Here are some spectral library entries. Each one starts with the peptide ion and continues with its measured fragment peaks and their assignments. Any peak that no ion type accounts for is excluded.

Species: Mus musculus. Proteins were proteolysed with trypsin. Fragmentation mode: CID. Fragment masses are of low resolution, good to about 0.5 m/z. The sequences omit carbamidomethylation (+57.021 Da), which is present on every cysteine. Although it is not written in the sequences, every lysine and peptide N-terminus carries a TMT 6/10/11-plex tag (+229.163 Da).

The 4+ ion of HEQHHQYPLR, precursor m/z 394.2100
136.26 | 9 <imm Y>; 175.22 | 7 <y1>;
193.30 | 13 <y3++>; 288.29 | 5 <y2>;
312.95 | 10 <b3++>; 338.80 | 15 <y5++>;
343.04 | 86 <b6+++>; 367.36 | 28 <b1>;
385.38 | 100 <y3>; 386.37 | 20 <y3 isotope>;
390.10 | 53 <parent-H2O++++>; 397.43 | 8 <b7+++ or y9-H2O+++>;
407.41 | 32 <y6++>; 449.95 | 79 <b5++>;
475.74 | 9 <y7++>; 496.35 | 8 <b2>;
514.04 | 66 <b6++>; 548.26 | 23 <y4>;
549.30 | 5 <y4 isotope>; 595.40 | 10 <b7++ or y9-H2O++>;
604.38 | 5 <y9++>; 676.43 | 5 <y5>
Chance of being right: 99%

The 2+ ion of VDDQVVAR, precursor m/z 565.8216
175.25 | 7 <y1>; 229.16 | 4 <y2-NH3>;
246.23 | 3 <y2>; 301.30 | 5 <a1>;
329.34 | 13 <b1>; 345.16 | 2 <y3>;
444.30 | 38 <y4 or b2>; 555.41 | 10 <y5-NH3>;
556.88 | 22 <parent-H2O++>; 559.33 | 100 <b3>;
572.43 | 88 <y5>; 687.29 | 43 <y6>;
688.41 | 5 <y6 isotope>; 786.29 | 23 <b5>;
787.31 | 2 <b5 isotope>; 802.27 | 24 <y7>;
803.23 | 3 <y7 isotope>; 885.41 | 18 <b6>;
886.54 | 3 <b6 isotope>; 956.36 | 21 <b7>;
957.40 | 3 <b7 isotope>
Chance of being right: 99%